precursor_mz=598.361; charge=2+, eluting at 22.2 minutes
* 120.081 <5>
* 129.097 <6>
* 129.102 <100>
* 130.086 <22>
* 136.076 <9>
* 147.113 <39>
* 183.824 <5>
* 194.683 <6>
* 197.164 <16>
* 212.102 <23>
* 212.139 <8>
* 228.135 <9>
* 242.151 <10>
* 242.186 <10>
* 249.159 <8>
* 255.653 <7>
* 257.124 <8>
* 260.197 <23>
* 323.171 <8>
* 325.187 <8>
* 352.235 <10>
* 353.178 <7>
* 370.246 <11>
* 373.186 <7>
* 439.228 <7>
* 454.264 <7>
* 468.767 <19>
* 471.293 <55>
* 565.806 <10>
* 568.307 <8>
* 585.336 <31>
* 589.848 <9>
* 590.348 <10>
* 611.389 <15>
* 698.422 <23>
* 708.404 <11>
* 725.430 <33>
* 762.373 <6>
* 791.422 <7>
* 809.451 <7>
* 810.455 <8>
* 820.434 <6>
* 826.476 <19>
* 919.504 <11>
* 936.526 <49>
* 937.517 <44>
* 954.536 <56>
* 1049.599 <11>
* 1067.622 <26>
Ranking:
* KIQQINPNIK [secure]
Modified residues: none
Elemental formula: C53H94N16O15
From protein: Candidate beta-glycosidase glycoside hydrolase family 5 (Fjoh_1905, A5FIN0)
Observed mass: 1194.707 Da
Order not fixed by the main ion series: P7-N8
Assigned peaks: y(1)-H2O (129.102) | y(1)-NH3 (130.086) | y(1) (147.113) | internal NP (212.102) | internal IN (228.135) | internal IQ (242.151) | b(2) (242.186) | internal QQ (257.124) | y(2) (260.197) | internal INP (325.187) | b(3)-H2O (352.235) | b(3) (370.246) | internal INPN (439.228) | y(4)-NH3 (454.264) | b(8)++ (468.767) | y(4) (471.293) | y(5)-NH3 (568.307) | y(5) (585.336) | p-NH3++ (589.848) | p-NH3++ 13C (590.348) | b(5) (611.389) | y(6) (698.422) | b(6)-NH3 (708.404) | b(6) (725.430) | y(7)-NH3 (809.451) | y(7) (826.476) | b(8)-NH3 (919.504) | b(8) (936.526) | y(8)-NH3 (937.517) | y(8) (954.536) | y(9) (1067.622)

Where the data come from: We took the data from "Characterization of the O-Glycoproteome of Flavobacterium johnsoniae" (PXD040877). Origin (species): Flavobacterium johnsoniae UW101. Recorded for this sample: strain: UW101; extract: SDS-PAGE gel bands, trypsin digest. For digestion, trypsin was used. The instrument used was Orbitrap Fusion Lumos.